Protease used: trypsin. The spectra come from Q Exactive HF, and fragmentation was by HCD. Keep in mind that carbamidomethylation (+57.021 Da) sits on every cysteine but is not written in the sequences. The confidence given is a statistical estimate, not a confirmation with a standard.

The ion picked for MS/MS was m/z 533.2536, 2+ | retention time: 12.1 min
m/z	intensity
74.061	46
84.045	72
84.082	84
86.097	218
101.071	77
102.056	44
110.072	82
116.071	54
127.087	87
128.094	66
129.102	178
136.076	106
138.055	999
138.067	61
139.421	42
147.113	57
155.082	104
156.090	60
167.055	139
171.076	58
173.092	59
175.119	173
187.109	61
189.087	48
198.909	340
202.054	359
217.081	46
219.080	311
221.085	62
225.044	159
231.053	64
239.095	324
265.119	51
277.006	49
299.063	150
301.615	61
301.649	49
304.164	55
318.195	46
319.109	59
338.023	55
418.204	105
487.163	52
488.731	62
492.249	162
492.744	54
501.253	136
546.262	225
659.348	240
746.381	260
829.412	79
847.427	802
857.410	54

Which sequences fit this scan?
AM(ox)TSLQNER (very high)

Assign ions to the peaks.
175.119	y1
304.164	y2
418.204	y3
546.262	y4
659.348	y5
746.381	y6
847.427	y7
219.080	b2
265.119	y4-NH3++
829.412	y7-H2O
488.731	y8-H2O++
155.082	b2-CH4SO
501.253	p-CH4SO++
74.061	imm T
84.045	imm E-H2O
86.097	imm L/I
101.071	imm Q
102.056	imm E

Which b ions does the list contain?
b2.